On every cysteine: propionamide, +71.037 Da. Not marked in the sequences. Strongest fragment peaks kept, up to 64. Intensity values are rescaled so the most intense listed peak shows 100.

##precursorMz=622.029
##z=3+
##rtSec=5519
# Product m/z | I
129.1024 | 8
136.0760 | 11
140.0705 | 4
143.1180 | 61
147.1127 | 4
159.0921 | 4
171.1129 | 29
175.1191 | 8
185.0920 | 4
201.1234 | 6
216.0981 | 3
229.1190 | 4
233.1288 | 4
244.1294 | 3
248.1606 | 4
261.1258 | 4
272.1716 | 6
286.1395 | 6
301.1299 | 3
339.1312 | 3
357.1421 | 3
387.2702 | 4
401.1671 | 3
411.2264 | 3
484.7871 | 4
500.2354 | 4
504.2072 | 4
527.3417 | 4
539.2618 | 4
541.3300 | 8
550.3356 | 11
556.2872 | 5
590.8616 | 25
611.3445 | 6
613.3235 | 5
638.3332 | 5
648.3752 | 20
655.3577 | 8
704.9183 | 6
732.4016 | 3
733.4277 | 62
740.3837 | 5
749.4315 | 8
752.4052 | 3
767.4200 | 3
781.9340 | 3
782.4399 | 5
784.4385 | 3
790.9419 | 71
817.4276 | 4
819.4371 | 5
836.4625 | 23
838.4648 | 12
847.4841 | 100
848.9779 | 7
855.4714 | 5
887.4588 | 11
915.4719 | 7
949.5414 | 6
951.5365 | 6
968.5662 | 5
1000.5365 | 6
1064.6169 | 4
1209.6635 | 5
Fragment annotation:
  143.1180 a2
  171.1129 b2
  175.1191 y1
  201.1234 internal LD-CO
  229.1190 internal LD
  272.1716 y2
  286.1395 internal LDG
  401.1671 internal DGLD
  484.7871 y8++
  527.3417 y4
  541.3300 y9++
  590.8616 y10++
  648.3752 y11++
  704.9183 y12++
  733.4277 y13++
  767.4200 y6-NH3
  781.9340 y14-H2O++
  782.4399 y14-H2O++ isotope
  784.4385 y6
  790.9419 y14++
  847.4841 y15++
  951.5365 y8-NH3
  968.5662 y8
  1064.6169 y9-NH3
Candidates, best first: {"AVLDGLDVLLAQEVRPR": "99%"}
Modifications: none
Monoisotopic mass: 1863.0578 Da
Explained intensity: 66%
Backbone bonds with an ion: 12 of 16
Protein: Melanoma antigen preferentially expressed in tumors (PRAME, P78395)
Protein positions: 99-115
Precursor neutral mass: 1863.065 Da
Stretches of unproven order: A1-V2, L10-A11, Q12-E13, V14-R15

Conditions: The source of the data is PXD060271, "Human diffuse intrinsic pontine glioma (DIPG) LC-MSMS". Species sampled: Homo sapiens. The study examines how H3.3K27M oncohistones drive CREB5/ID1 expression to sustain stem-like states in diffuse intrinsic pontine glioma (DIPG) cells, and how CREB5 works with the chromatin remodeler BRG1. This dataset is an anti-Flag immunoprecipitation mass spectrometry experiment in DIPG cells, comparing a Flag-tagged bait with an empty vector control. Digestion: trypsin. Instrument and fragmentation method: Q Exactive HF, HCD.